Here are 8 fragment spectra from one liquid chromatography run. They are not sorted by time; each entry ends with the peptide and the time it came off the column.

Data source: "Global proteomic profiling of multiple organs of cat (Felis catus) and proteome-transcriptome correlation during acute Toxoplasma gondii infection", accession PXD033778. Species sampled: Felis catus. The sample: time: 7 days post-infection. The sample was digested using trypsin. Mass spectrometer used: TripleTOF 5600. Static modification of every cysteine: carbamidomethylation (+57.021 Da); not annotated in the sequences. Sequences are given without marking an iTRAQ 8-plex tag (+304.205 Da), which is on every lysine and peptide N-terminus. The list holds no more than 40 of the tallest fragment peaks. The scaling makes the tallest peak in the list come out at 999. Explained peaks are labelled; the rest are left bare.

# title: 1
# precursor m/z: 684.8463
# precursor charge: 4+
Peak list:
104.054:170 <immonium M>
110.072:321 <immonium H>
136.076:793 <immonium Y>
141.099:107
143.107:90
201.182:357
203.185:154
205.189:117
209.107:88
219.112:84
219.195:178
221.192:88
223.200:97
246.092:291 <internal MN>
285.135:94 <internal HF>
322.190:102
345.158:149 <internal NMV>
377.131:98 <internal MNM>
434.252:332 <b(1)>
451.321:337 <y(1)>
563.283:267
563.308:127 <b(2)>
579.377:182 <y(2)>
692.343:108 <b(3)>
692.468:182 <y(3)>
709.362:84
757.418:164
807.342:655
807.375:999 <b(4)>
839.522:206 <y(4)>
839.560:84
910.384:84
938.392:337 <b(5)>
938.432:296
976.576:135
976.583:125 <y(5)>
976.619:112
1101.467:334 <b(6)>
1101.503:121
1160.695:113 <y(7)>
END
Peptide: EEEDMYMNMVLAHFLQK 0.99
Retention time: 42.6 min

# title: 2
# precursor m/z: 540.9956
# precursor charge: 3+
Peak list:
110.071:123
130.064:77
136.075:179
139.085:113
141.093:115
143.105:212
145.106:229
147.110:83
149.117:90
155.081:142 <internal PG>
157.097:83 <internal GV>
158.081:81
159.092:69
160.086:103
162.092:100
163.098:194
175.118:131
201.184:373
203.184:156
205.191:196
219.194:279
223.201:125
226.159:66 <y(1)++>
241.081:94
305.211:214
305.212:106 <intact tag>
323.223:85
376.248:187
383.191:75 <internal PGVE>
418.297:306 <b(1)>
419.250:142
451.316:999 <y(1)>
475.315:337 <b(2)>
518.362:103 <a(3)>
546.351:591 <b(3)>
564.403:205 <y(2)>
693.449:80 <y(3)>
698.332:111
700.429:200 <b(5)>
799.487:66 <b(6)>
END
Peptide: IGAPGVEEIK 0.99
Retention time: 24.9 min

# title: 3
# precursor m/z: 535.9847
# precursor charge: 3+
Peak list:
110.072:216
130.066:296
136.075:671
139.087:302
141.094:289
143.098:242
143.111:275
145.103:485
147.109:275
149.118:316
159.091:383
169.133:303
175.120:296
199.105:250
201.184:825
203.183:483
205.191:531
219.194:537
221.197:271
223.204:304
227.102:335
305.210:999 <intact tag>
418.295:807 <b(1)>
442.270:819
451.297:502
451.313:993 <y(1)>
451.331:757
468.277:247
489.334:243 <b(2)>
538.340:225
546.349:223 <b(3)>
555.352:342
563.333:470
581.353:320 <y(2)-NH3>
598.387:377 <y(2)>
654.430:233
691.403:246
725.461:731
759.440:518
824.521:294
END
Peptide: IAGFDSIFK 0.98
Retention time: 37.6 min

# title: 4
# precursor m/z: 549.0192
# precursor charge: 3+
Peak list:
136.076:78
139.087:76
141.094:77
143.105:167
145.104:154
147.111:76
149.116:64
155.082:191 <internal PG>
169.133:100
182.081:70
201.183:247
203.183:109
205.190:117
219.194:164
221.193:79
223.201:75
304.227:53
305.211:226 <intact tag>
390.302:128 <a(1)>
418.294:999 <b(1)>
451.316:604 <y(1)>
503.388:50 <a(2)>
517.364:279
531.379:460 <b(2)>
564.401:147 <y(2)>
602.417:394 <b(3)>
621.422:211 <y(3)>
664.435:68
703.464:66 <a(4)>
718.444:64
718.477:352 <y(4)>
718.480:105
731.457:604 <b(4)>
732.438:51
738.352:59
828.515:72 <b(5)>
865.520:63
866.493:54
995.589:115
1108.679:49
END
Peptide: LLAEPVPGIK 0.99
Retention time: 30.8 min

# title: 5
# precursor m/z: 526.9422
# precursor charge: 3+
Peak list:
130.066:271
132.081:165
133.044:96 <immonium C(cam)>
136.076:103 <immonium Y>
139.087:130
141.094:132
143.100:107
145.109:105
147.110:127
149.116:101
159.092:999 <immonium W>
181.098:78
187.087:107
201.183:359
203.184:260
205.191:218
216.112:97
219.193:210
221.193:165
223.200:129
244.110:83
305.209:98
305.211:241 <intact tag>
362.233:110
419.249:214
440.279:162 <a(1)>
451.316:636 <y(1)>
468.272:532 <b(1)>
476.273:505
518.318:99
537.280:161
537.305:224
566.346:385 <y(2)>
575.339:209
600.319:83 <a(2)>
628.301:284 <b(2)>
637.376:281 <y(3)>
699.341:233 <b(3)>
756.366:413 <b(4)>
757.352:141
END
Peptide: YCAGWADK 0.99
Retention time: 23.4 min

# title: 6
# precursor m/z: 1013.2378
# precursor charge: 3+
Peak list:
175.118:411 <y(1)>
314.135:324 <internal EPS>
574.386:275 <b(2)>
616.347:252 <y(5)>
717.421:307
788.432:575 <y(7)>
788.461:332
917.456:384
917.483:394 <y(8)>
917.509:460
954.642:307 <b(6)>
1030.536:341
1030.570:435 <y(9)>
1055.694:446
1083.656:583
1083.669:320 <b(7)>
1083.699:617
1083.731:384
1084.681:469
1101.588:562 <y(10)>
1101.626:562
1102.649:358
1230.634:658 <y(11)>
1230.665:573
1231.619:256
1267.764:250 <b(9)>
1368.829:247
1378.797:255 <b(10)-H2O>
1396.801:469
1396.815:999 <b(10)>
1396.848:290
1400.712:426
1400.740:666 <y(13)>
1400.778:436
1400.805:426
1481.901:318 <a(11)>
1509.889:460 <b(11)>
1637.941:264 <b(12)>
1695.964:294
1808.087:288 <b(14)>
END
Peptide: LRPGLLEPSELQGLEALEATAWALR 0.99
Retention time: 46.4 min

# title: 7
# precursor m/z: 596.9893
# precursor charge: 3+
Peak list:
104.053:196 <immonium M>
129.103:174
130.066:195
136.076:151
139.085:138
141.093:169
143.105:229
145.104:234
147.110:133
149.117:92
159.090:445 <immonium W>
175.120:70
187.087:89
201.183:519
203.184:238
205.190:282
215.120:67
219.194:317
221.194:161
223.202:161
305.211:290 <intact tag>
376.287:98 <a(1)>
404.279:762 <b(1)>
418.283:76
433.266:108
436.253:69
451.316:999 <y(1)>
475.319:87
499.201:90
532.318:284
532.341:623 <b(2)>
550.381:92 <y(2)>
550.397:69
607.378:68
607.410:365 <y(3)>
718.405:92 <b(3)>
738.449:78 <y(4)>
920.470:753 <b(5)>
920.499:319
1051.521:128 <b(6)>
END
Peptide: VQWSDMMGVK 0.99
Retention time: 31.3 min

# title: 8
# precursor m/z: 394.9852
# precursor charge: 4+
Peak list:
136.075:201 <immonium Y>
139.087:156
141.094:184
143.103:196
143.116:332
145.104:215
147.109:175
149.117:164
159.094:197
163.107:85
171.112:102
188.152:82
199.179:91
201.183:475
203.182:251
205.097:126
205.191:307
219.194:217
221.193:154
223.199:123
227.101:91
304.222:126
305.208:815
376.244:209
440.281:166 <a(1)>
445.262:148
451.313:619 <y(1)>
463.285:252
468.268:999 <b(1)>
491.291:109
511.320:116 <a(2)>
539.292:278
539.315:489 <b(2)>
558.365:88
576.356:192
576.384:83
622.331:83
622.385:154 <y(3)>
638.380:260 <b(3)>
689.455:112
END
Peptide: YAVFGLGNK 0.98
Retention time: 30.1 min